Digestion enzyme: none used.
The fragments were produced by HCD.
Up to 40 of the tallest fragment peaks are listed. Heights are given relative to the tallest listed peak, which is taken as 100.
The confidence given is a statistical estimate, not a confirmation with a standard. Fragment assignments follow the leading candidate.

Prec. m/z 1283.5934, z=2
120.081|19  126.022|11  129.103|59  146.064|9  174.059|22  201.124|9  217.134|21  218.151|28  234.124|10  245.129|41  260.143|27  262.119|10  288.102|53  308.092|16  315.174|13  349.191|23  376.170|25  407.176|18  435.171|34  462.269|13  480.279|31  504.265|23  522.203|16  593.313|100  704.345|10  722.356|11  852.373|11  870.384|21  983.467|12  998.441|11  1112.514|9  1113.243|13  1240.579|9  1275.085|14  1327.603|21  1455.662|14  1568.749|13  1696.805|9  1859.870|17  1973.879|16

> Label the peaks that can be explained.
y(2) at 218.151; y(3) at 349.191; y(5) at 593.313; y(6) at 722.356; y(8) at 983.467; y(9) at 1112.514; y(10) at 1240.579; y(11) at 1327.603; y(12) at 1455.662; y(13) at 1568.749; y(14) at 1696.805; y(15) at 1859.870; b(1) at 174.059; b(2) at 288.102; b(3) at 435.171; b(4) at 522.203; b(7) at 870.384; b(8) at 998.441; b(16) at 1973.879; y(2)-17 at 201.124; y(6)-18 at 704.345; b(7)-18 at 852.373; a(1) at 146.064; a(3) at 407.176; parent-17^2 at 1275.085; int(PF-28) at 217.134; int(NF-28) at 234.124; int(PF) at 245.129; int(MK) at 260.143; int(NF) at 262.119; int(PFM) at 376.170; int(PFMK) at 504.265; imm(F) at 120.081

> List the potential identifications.
(+42.01)-MNFSGKYQLQSQENFEPFMKA [high]

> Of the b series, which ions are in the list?
b1, b2, b3, b4, b7, b8 and b16.